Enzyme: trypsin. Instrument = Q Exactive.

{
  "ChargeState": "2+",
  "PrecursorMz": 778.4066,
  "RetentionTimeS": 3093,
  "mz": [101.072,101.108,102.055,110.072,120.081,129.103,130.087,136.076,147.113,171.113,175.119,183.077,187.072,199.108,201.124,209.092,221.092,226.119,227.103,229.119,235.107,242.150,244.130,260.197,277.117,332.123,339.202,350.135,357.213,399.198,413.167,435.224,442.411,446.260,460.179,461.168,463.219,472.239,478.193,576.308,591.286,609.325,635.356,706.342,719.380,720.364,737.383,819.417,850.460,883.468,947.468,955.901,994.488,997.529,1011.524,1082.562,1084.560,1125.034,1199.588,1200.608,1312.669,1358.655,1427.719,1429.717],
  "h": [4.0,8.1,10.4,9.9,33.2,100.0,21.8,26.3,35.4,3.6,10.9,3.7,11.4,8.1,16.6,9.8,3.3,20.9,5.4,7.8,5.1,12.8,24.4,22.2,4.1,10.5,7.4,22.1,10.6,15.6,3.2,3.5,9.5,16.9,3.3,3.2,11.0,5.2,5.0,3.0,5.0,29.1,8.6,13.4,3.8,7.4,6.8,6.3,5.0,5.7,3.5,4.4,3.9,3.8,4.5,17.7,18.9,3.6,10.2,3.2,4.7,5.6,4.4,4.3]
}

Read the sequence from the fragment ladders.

The precursor sits at m/z 778.4066 with charge 2+, so the neutral mass is 1554.799 Da.

Reading the y ions from the C-terminus, with water plus a proton (19.018) as the start:
y1 147.113: +128.095 = K
y2 260.197: +113.084 = L/I
y? 446.260: +186.063 = possibly W, or A + D, or E + G
y? 609.325: +163.065 = Y
y? 737.383: +128.058 = Q
y? 850.460: +113.077 = L/I
y? 997.529: +147.069 = F
y? 1084.560: +87.031 = S
y? 1199.588: +115.028 = D
y? 1312.669: +113.081 = L/I
From the last y ion to the intact peptide (MH+): 243.14 = possibly D + K, or R + S

b-ion series, N-terminus onward, starting at 1.007 (a proton):
b2 244.130: +243.123 = possibly D + K, or R + S
b3 357.213: +113.083 = L/I
b4 472.239: +115.026 = D
b6 706.342: +234.103 = possibly A + Y, or F + S, or H + P
b7 819.417: +113.075 = L/I
b8 947.468: +128.051 = Q

From these steps alone: <gap 243.123>LDSFLQY<gap 186.063>LK. L = Leu or Ile.

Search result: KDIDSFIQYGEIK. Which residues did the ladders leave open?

The gap of 243.123 is KD, calculated 243.122.
The gap of 186.063 is GE, calculated 186.064.
The peptide's calculated mass is 1554.793 Da.

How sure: high
Fragment ions: 147.11 [y1]; 260.20 [y2]; 446.26 [y4]; 609.33 [y5]; 737.38 [y6]; 850.46 [y7]; 997.53 [y8]; 1084.56 [y9]; 1199.59 [y10]; 1312.67 [y11]; 1427.72 [y12]; 244.13 [b2]; 357.21 [b3]; 472.24 [b4]; 706.34 [b6]; 819.42 [b7]; 947.47 [b8]; 129.10 [y1-H2O]; 130.09 [y1-NH3]; 719.38 [y6-H2O]; 720.36 [y6-NH3]; 591.29 [y10-H2O++]; 226.12 [b2-H2O]; 227.10 [b2-NH3]; 339.20 [b3-H2O]; 101.11 [a1]; 187.07 [int(GE)]; 201.12 [int(DI-CO)]; 221.09 [int(YG)]; 229.12 [int(DI)]; 235.11 [int(SF)]; 242.15 [int(IQ)]; 332.12 [int(DSF-H2O)]; 350.14 [int(DSF)]; 463.22 [int(IDSF)]; 478.19 [int(QYGE)]; 101.07 [immonium Q]; 102.06 [immonium E]; 120.08 [immonium F]; 136.08 [immonium Y]